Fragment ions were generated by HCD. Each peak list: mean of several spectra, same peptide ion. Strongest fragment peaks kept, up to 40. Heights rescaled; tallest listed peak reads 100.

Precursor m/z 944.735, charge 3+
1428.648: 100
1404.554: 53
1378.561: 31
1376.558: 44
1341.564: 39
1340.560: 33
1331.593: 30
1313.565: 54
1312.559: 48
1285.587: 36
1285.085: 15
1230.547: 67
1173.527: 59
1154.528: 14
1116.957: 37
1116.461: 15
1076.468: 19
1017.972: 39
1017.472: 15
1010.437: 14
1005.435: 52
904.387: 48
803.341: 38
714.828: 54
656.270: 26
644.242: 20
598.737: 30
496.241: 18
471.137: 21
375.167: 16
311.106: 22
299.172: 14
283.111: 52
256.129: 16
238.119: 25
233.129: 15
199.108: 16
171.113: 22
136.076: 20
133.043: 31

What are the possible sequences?
M[Oxidation]YC[Carbamidomethyl]C[Carbamidomethyl]ALRSC[Carbamidomethyl]SVPTGPATTFC[Carbamidomethyl]SFDK (high)

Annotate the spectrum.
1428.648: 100 y13
1404.554: 53 b11
1378.561: 31 unknown
1376.558: 44 a11
1341.564: 39 b11-64+i
1340.560: 33 b11-64
1331.593: 30 y12
1313.565: 54 unknown
1312.559: 48 unknown
1285.587: 36 unknown
1285.085: 15 unknown
1230.547: 67 y11
1173.527: 59 y10
1154.528: 14 unknown
1116.957: 37 unknown
1116.461: 15 unknown
1076.468: 19 y9
1017.972: 39 unknown
1017.472: 15 unknown
1010.437: 14 unknown
1005.435: 52 y8
904.387: 48 y7
803.341: 38 y6
714.828: 54 y13^2
656.270: 26 y5
644.242: 20 b10-18^2
598.737: 30 unknown
496.241: 18 y4
471.137: 21 b3
375.167: 16 unknown
311.106: 22 b2
299.172: 14 unknown
283.111: 52 a2
256.129: 16 int PTG
238.119: 25 int PTG-18
233.129: 15 unknown
199.108: 16 int PT
171.113: 22 int PT-28
136.076: 20 Y immonium
133.043: 31 C(cam) immonium

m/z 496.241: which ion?
The peak at m/z 496.241 belongs to y4, i.e. the last 4 residues (SFDK), charge 1+.

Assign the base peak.
Ion: y13. m/z: 1428.648. Corresponds to the last 13 residues (PTGPATTFCSFDK), charge 1+.

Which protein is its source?
Keratin-associated protein 3-1 (KRTAP3-1, Q9BYR8), residues 1 to 24.